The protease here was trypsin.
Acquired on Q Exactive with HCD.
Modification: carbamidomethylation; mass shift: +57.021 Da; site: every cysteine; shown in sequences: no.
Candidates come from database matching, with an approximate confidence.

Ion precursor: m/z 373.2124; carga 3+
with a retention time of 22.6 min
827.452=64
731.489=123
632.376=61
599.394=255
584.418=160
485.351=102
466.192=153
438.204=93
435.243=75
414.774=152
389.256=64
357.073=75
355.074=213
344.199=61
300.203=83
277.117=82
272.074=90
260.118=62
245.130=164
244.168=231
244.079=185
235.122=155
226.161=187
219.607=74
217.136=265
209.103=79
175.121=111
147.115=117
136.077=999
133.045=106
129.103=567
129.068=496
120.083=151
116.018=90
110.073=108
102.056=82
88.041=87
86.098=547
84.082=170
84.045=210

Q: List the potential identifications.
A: ECPFVIKPK, confident

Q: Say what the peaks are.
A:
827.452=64 n/a
731.489=123 y6
632.376=61 n/a
599.394=255 n/a
584.418=160 y5
485.351=102 y4
466.192=153 n/a
438.204=93 n/a
435.243=75 n/a
414.774=152 y7²⁺
389.256=64 n/a
357.073=75 n/a
355.074=213 n/a
344.199=61 int PFV
300.203=83 n/a
277.117=82 n/a
272.074=90 b2-H2O
260.118=62 n/a
245.130=164 n/a
244.168=231 y2
244.079=185 n/a
235.122=155 n/a
226.161=187 n/a
219.607=74 n/a
217.136=265 n/a
209.103=79 n/a
175.121=111 n/a
147.115=117 y1
136.077=999 n/a
133.045=106 C(cam) immonium
129.103=567 y1-H2O
129.068=496 n/a
120.083=151 F immonium
116.018=90 n/a
110.073=108 n/a
102.056=82 a1
88.041=87 n/a
86.098=547 L/I immonium
84.082=170 K-NH3 immonium
84.045=210 E-H2O immonium